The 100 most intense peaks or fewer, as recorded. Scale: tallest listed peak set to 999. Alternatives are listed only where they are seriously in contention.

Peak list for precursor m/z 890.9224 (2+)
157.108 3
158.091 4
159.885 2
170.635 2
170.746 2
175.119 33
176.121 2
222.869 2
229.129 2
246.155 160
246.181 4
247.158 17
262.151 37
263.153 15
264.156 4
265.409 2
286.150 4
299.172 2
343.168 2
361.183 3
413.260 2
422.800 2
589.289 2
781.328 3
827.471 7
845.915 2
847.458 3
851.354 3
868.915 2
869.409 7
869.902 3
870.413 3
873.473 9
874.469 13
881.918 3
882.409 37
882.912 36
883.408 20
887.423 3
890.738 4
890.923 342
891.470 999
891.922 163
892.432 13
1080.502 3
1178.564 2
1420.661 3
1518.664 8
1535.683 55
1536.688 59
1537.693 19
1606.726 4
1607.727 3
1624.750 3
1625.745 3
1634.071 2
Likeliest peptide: REC[Carbamidomethyl]YATIGQVGNADAR [very strong, 99%]
Modifications: carbamidomethylation on C3 | Calculated monoisotopic mass: 1779.8322 Da | Error: -1.1 ppm | Matched intensity: 39% | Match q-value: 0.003 | Order not fixed by the main ion series: C3-T6, G8-V10, G11-A13
Interpreted peaks:
175.12 → y1
246.16 → y2
361.18 → y3
887.42 → y9
1624.75 → y15
286.15 → b2
781.33 → b6
1178.56 → b10
1420.66 → b13
1535.68 → b14
1606.73 → b15
157.11 → y1-H2O
158.09 → y1-NH3
229.13 → y2-NH3
343.17 → y3-H2O
1518.66 → b14-NH3
881.92 → precursor-H2O²⁺
882.41 → precursor-NH3²⁺
890.92 → precursor²⁺
299.17 → internal IGQ
176.12 → y1+i
247.16 → y2+i
882.91 → precursor-NH3²⁺+i
883.41 → precursor-NH3²⁺+2i
1536.69 → b14+i
1537.69 → b14+2i
1607.73 → b15+i
1625.75 → y15+i

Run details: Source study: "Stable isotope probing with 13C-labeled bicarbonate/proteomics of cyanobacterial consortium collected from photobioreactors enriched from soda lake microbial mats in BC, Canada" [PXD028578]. Sample conditions: organism: cyanobacterial consortium (Candidatus Phormidium alkaliphilum with heterotrophic bacteria); material: cell pellet; treatment: 13C-bicarbonate (2% 13C); setting: stirred photobioreactor, 16:8 h light:dark. enzyme=trypsin. Which instrument and fragmentation? Q Exactive and HCD.